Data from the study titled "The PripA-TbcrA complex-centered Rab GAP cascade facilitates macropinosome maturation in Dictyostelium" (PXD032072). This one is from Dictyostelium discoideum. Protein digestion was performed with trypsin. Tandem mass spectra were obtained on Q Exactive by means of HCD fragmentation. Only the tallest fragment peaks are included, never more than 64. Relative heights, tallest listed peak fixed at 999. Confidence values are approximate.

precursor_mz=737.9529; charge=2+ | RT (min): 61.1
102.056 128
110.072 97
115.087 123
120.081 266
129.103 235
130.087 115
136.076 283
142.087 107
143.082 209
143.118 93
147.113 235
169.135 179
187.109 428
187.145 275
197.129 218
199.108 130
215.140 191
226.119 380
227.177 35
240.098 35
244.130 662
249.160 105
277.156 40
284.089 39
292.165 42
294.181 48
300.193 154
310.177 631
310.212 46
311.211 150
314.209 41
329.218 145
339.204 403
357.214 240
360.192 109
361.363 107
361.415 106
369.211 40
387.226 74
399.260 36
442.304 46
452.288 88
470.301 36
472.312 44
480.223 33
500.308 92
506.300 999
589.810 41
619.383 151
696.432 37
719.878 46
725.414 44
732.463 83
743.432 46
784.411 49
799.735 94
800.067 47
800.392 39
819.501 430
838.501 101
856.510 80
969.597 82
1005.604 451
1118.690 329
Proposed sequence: AATILK[Carboxymethyl]SLLPVYK
Reliability: 75%
Observed mass: 1473.891 Da
Peak assignments: 115.087 (a2+); 129.103 (y1-H2O+); 130.087 (y1-NH3+); 136.076 (imm(Y)); 143.082 (b2+); 147.113 (y1+); 169.135 (internal PV-CO); 187.145 (internal TI-CO); 197.129 (internal PV); 215.140 (internal TI); 226.119 (b3-H2O+); 227.177 (internal IL); 244.130 (b3+); 292.165 (y2-H2O+); 300.193 (internal LK[Carboxymethyl]); 310.177 (y2+); 310.212 (internal LPV); 314.209 (internal SLL); 329.218 (a4+); 339.204 (b4-H2O+); 357.214 (b4+); 360.192 (internal PVY); 369.211 (internal LK[Carboxymethyl]S-H2O); 387.226 (internal LK[Carboxymethyl]S); 399.260 (internal ATIL); 442.304 (a5+); 452.288 (b5-H2O+); 470.301 (b5+); 500.308 (internal ILK[Carboxymethyl]S); 506.300 (y4+); 619.383 (y5+); 725.414 (b7-H2O+); 732.463 (y6+); 743.432 (b7+); 819.501 (y7+); 838.501 (b8-H2O+); 856.510 (b8+); 969.597 (b9+); 1005.604 (y8+); 1118.690 (y9+)